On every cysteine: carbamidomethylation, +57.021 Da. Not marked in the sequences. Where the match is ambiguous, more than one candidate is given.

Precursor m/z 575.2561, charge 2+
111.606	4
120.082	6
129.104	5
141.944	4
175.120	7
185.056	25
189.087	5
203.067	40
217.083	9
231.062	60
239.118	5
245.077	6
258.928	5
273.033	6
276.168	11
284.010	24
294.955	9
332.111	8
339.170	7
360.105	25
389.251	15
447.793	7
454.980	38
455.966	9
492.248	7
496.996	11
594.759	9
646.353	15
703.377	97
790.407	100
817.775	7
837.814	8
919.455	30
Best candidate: DDESGAGELTR
Confidence: near certain
Mods: none
Molecular formula: C44H72N14O22
Mass error: +2.7 ppm
Explained intensity: 69%
Backbone bonds with an ion: 7 of 10
Protein: DNA replication licensing factor MCM7 (MCM7, P33993)
Residues: 311-321
Taxon: Homo sapiens
Residues whose order the peaks leave open: A6-E8
Marked peaks: 175.12: y1; 189.09: internal ES-CO; 203.07: a2; 217.08: internal ES; 231.06: b2; 245.08: internal DE; 276.17: y2; 332.11: a3; 360.11: b3; 389.25: y3; 646.35: y6; 703.38: y7; 790.41: y8; 919.46: y9

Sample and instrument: Sample origin: Homo sapiens. Spectra were acquired by HCD fragmentation.